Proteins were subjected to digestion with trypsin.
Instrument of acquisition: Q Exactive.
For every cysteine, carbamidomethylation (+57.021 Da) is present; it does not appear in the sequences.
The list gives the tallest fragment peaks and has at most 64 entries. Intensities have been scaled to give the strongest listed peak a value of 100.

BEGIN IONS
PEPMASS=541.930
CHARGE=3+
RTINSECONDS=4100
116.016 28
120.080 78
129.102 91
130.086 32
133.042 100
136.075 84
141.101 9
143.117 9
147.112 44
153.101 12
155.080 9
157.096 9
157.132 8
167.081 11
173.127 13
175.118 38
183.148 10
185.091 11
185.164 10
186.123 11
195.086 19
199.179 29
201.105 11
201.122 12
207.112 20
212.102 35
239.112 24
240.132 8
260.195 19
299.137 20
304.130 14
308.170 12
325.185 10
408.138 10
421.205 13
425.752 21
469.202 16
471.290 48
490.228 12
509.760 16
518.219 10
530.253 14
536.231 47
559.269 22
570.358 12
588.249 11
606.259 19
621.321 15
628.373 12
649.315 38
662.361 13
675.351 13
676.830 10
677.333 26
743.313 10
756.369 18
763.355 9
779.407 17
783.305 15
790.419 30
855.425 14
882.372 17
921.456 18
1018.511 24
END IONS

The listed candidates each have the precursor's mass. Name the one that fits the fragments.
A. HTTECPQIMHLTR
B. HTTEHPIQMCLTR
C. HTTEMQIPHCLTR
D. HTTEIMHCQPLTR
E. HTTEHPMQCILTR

Answer: E

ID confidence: 0.99
Peaks accounted for:
133.042  C(cam) immonium
175.118  y1+
186.123  y3-H2O++
239.112  b2+
469.202  b4+
509.760  y8++
588.249  b5-H2O+
606.259  b5+
662.361  y5+
790.419  y6+
921.456  y7+
1018.511  y8+